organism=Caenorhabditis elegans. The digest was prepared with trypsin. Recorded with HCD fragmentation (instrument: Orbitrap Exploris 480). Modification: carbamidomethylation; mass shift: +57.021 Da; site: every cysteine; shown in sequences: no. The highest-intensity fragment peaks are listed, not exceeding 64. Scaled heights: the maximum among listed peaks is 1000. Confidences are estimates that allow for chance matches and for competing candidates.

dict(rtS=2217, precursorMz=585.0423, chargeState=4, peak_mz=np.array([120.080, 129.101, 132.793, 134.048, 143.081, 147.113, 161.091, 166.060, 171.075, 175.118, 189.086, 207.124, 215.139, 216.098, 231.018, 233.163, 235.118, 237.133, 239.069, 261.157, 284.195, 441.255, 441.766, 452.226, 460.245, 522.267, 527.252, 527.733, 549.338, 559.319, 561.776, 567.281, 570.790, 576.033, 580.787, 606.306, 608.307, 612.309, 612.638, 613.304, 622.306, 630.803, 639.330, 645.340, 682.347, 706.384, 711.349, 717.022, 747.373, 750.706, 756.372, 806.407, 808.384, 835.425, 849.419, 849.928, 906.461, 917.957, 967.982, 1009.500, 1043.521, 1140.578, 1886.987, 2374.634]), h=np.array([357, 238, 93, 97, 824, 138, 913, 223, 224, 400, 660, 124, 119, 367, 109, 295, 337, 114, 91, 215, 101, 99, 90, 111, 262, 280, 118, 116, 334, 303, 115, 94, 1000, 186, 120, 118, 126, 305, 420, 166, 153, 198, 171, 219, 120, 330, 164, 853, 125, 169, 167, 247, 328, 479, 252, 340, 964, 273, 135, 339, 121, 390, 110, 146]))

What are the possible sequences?
1. STSQVHSVELEPHAEFVGIDR	0.99

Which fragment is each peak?
120.080: Imm-F, 161.091: a2, 171.075: b2-H2O, 175.118: y1, 189.086: b2, 207.124: int. PH-CO, 216.098: int. SQ, 235.118: int. PH, 237.133: int. VH, 452.226: int. SQVH, 460.245: y4, 522.267: y9++, 559.319: y5, 561.776: y10-H2O++, 570.790: y10++, 580.787: parent-NH3++++, 612.309: y16+++, 612.638: y16+++ iso1, 706.384: y6, 717.022: y19+++, 747.373: y13-H2O++, 750.706: y20+++, 756.372: y13++, 808.384: b8-H2O, 835.425: y7, 849.419: y15++, 849.928: y15++ iso1, 906.461: y8, 917.957: y16++, 1043.521: y9, 1140.578: y10

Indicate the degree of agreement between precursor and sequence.
The mass error is +0.2 ppm, as the calculated m/z is 585.0422.

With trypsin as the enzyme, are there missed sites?
There are none.

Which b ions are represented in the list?
b2.